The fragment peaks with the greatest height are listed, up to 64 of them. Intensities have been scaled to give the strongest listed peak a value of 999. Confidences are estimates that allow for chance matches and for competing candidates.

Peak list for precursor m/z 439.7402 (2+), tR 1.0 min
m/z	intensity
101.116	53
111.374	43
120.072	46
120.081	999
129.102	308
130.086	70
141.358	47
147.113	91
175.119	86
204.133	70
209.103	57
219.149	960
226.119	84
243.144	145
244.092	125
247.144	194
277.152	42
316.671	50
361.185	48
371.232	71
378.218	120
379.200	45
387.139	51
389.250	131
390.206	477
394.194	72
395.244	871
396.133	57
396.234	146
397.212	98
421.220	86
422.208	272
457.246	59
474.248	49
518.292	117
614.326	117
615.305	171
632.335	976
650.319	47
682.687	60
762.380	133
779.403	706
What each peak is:
m/z 147.113: y1 +K
m/z 389.250: y3 +NK
m/z 518.292: y4 +E
m/z 632.335: y5 +N
m/z 316.671: y5(2+)
m/z 779.403: y6 +F
m/z 390.206: y6(2+)
m/z 247.144: b2 +VF
m/z 361.185: b3 +N
m/z 129.102: y1-H2O
m/z 130.086: y1-NH3
m/z 614.326: y5-H2O
m/z 615.305: y5-NH3
m/z 762.380: y6-NH3
m/z 219.149: a2
m/z 243.144: internal NK
m/z 244.092: internal NE
m/z 120.081: imm F
Peptide call: VFNENKK 98%
Formula: C39H63N11O12; Theoretical neutral mass: 877.4658 Da; Explained intensity: 69%; Bonds covered: 5 of 6; Source protein: Uncharacterized protein (AXG93_3661s1270, A0A176VLA1); Protein positions: 129-135; Order not shown by the fragments: N5-K6

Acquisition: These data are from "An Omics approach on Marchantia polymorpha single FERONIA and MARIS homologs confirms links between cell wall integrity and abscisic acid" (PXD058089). Source species: Marchantia polymorpha. The sample: run type: fraction series; material: thallus with rhizoids; pooled conditions: Tak-1, Tak-2, Mpfer-1, Mpmri-1; extract: strong cation exchange fractionation; fraction: SCX fraction 8. Protein cleavage by trypsin. Fragmentation by HCD; spectra measured on Q Exactive Plus.